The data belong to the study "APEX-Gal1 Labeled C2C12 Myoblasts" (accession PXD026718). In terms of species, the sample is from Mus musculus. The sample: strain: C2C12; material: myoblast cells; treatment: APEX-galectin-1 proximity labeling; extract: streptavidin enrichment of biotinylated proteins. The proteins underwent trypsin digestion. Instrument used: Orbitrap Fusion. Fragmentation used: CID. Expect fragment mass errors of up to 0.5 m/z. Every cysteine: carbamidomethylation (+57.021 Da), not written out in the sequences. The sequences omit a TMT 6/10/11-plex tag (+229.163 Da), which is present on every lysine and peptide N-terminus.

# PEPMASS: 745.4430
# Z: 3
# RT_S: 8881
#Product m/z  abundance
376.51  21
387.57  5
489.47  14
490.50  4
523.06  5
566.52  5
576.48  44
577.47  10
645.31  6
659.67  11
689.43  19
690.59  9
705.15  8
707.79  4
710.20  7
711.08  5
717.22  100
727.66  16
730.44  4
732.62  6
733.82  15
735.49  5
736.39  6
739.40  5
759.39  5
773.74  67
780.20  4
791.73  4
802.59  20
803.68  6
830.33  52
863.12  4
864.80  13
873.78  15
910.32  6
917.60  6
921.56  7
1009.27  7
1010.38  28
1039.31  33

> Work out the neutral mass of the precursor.
It comes to 2233.307 Da, via (m/z − 1.00728) × 3.

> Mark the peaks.
* 376.51 = y1
* 489.47 = y2
* 576.48 = y3
* 689.43 = y4
* 802.59 = y5
* 917.60 = y6
* 910.32 = y12++
* 387.57 = b2++
* 523.06 = b5++
* 566.52 = b6++
* 659.67 = b7++
* 717.22 = b8++
* 830.33 = b10++
* 873.78 = b11++
* 864.80 = b11-H2O++
* 773.74 = b9++ or b2
* 490.50 = y2 isotope
* 577.47 = y3 isotope
* 690.59 = y4 isotope
* 803.68 = y5 isotope

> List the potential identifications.
WKPSSSWDLISLK (0.99)

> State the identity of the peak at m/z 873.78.
For m/z 873.78, the assignment is b11++: the first 11 residues (WKPSSSWDLIS), charge 2+.

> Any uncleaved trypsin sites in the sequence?
Missed cleavages: none.